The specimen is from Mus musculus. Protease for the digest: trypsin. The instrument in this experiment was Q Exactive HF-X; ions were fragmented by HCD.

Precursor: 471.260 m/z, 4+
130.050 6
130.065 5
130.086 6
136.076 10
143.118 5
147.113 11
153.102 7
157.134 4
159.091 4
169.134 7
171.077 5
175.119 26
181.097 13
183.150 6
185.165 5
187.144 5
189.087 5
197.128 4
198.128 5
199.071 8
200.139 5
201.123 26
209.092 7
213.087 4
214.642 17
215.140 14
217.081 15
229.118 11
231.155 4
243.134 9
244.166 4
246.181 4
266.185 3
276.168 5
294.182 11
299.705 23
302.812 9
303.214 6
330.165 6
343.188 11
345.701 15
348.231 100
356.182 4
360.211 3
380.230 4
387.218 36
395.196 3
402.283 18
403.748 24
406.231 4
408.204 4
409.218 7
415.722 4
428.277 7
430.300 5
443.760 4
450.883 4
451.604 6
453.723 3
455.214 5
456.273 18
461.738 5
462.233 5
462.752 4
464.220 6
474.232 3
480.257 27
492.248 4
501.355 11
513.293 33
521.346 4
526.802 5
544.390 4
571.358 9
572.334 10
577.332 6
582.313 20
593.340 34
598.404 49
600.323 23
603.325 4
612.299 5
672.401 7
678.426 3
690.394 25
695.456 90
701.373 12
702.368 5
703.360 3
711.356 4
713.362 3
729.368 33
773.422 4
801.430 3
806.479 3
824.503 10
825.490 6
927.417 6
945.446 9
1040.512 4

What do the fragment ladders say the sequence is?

The 4+ precursor ion, m/z 471.260, has neutral mass 1881.011 Da.

The y series goes from the C-terminus, and its starting value is water plus a proton (19.018):
y1 175.119: +156.101 = R
y2 303.214: +128.095 = K
y3 402.283: +99.069 = V
y4 501.355: +99.072 = V
y5 598.404: +97.049 = P
y6 695.456: +97.052 = P
y7 824.503: +129.047 = E
From the final y ion to the whole peptide (MH+): 1057.52 = a gap of unknown composition

b series, read from the N-terminus, starting from a proton (1.007):
b2 343.188: +342.181 = a gap (could be R + W, in either order)
b3 456.273: +113.085 = L/I
b4 513.293: +57.020 = G
b5 600.323: +87.030 = S
b6 729.368: +129.045 = E
b8 945.446: +216.078 = a gap (could be C + L/I, or D + T, or E + S, in either order)

Joining the ladders at b 945.446 and y 824.503: 113.08 = L/I

Partial sequence: [342.181 Da]LGSE[216.078 Da]LEPPVVKR. Read L as L or I.

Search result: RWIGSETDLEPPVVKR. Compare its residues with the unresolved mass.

342.181 Da is RW, whose residues add up to 342.180.
216.078 Da is TD, whose residues add up to 216.075.
The whole peptide comes to 1881.011 Da, against 1881.011 measured.

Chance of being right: 0.99
Ion assignments: W immonium = 159.09 | int. PV-CO = 169.13 | y1 = 175.12 | int. SE-CO = 189.09 | int. PV = 197.13 | int. SE-H2O = 199.07 | y5^3 = 200.14 | int. DL-CO = 201.12 | int. LE-CO = 215.14 | int. SE = 217.08 | int. DL = 229.12 | int. LE = 243.13 | int. PPV = 294.18 | y5^2 = 299.71 | y2 = 303.21 | int. TDL = 330.17 | b2 = 343.19 | y6^2 = 348.23 | b6-H2O^2 = 356.18 | y3 = 402.28 | y7-H2O^2 = 403.75 | a3 = 428.28 | int. DLEP = 455.21 | b3 = 456.27 | b8-H2O^2 = 464.22 | y4 = 501.36 | b4 = 513.29 | int. PPVVK = 521.35 | a5 = 572.33 | y10^2 = 577.33 | b5-H2O = 582.31 | y5 = 598.40 | b5 = 600.32 | y6-NH3 = 678.43 | y6 = 695.46 | a6 = 701.37 | b6-H2O = 711.36 | b6 = 729.37 | y7 = 824.50 | b8 = 945.45 | b9-H2O = 1040.51